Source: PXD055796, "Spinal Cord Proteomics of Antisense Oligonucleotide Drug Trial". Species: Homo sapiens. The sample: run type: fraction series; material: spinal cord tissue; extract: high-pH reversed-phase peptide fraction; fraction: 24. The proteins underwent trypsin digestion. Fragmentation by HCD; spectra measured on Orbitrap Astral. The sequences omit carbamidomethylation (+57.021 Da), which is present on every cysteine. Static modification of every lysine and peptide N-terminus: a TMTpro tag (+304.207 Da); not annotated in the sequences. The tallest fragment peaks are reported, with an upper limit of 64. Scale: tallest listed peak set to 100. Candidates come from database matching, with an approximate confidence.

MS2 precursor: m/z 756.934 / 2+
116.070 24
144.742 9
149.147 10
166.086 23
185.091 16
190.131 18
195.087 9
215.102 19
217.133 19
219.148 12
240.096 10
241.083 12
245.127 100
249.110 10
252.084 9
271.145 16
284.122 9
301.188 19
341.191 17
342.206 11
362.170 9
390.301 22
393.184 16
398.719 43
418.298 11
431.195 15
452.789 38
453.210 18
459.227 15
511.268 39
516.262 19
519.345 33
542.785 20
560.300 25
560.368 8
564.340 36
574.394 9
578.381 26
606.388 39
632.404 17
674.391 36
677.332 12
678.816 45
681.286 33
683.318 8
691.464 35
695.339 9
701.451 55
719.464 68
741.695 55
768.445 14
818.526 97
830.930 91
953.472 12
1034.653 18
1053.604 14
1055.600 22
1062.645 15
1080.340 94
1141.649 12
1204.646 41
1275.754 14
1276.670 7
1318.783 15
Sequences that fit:
- LTSLVPFVDAF	99%
PTMs: only the fixed ones
Monoisotopic mass: 1511.8560 Da
Intensity explained: 29%
Bonds covered: 7 of 10
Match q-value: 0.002
Measured neutral mass: 1511.853 Da
Peptide ends: one end was not made by the enzyme
Order not shown by the fragments: P6-F7, V8-A10
Peak identities:
116.070 24 n/a
144.742 9 n/a
149.147 10 n/a
166.086 23 y(1)
185.091 16 n/a
190.131 18 n/a
195.087 9 n/a
215.102 19 n/a
217.133 19 n/a
219.148 12 n/a
240.096 10 n/a
241.083 12 n/a
245.127 100 n/a
249.110 10 n/a
252.084 9 n/a
271.145 16 n/a
284.122 9 n/a
301.188 19 n/a
341.191 17 n/a
342.206 11 n/a
362.170 9 int. FVD
390.301 22 a(1)
393.184 16 n/a
398.719 43 n/a
418.298 11 b(1)
431.195 15 n/a
452.789 38 n/a
453.210 18 n/a
459.227 15 n/a
511.268 39 n/a
516.262 19 n/a
519.345 33 b(2)
542.785 20 n/a
560.300 25 n/a
560.368 8 n/a
564.340 36 n/a
574.394 9 n/a
578.381 26 a(3)
606.388 39 b(3)
632.404 17 n/a
674.391 36 n/a
677.332 12 y(6)-H2O
678.816 45 n/a
681.286 33 n/a
683.318 8 n/a
691.464 35 a(4)
695.339 9 y(6)
701.451 55 b(4)-H2O
719.464 68 b(4)
741.695 55 n/a
768.445 14 n/a
818.526 97 b(5)
830.930 91 n/a
953.472 12 n/a
1034.653 18 a(7)
1053.604 14 n/a
1055.600 22 n/a
1062.645 15 b(7)
1080.340 94 n/a
1141.649 12 n/a
1204.646 41 n/a
1275.754 14 n/a
1276.670 7 n/a
1318.783 15 n/a